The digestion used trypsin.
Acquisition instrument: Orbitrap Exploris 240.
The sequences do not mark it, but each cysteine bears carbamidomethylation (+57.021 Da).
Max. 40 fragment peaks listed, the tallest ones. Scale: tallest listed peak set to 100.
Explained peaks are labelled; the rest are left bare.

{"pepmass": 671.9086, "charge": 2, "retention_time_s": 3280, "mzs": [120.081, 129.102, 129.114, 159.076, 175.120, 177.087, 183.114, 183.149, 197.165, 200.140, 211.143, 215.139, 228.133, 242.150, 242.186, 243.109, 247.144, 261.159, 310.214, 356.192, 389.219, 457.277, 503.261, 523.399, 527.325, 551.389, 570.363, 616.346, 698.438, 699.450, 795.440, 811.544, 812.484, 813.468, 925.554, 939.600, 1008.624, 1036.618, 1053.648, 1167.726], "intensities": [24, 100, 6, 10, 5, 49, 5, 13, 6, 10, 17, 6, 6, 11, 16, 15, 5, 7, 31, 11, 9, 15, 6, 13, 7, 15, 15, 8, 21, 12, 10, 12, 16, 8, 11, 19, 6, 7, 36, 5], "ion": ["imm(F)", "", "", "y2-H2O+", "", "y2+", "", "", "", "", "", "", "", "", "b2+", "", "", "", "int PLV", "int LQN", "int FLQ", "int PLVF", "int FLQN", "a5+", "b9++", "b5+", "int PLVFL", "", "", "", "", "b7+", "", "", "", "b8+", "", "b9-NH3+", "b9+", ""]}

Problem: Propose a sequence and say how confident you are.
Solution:
- KIPLVFLQNITG	99%

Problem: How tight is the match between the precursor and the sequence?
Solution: The computed m/z is 671.9083; the error is therefore +0.5 ppm.

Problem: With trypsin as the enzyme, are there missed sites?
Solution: The sequence shows 1: after K1.